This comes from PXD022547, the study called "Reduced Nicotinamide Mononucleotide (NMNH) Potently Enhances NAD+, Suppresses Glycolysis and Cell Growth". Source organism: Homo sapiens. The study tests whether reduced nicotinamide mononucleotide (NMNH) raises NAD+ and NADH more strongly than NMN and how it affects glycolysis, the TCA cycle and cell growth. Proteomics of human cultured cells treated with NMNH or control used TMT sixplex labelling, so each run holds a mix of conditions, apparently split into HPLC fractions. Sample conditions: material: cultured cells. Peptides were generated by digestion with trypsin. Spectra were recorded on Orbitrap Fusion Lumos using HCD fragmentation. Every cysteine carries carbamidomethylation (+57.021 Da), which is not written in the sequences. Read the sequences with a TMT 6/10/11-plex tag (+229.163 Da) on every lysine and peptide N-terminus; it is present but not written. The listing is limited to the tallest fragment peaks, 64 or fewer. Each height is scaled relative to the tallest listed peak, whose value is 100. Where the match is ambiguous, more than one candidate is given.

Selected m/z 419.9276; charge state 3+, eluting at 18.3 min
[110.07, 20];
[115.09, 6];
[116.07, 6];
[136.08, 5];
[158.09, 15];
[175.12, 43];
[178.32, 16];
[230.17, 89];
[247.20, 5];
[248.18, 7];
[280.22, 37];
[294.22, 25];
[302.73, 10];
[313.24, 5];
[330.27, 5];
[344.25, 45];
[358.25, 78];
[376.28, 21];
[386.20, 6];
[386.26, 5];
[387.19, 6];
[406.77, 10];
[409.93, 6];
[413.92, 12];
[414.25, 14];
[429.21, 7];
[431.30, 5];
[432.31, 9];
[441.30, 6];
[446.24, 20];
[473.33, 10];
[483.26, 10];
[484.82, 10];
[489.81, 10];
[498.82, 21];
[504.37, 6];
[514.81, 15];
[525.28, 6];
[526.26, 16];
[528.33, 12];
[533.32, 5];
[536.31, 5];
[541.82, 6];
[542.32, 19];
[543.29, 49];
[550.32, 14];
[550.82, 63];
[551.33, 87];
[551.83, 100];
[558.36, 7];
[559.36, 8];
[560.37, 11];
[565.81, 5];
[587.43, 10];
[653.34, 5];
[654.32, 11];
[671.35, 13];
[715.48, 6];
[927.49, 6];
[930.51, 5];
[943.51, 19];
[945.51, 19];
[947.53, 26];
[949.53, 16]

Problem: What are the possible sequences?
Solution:
  KQPPSSR | 99%

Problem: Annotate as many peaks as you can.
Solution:
y1-17	158.09
y1	175.12
intact tag	230.17
b1^2	294.22
b2^2	358.25
b3^2	406.77
prec-18^3	413.92
prec-17^3	414.25
y4-17	429.21
y4	446.24
b5-18^2	489.81
b5^2	498.82
y5-18	525.28
y5-17	526.26
b6-18^2	533.32
y5	543.29
b1	587.43
y6-18	653.34
y6-17	654.32
y6	671.35
b2	715.48

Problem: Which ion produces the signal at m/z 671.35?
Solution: What appears at m/z 671.35 is y6, namely the last 6 residues (QPPSSR), charge 1+.

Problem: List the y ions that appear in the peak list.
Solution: y1, y4, y5 and y6.

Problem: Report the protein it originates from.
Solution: Uncharacterized protein KIAA1671 (KIAA1671, Q9BY89), residues 1565 to 1571.

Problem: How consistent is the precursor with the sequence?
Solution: The theoretical m/z is 419.9275, which gives an error of +0.2 ppm.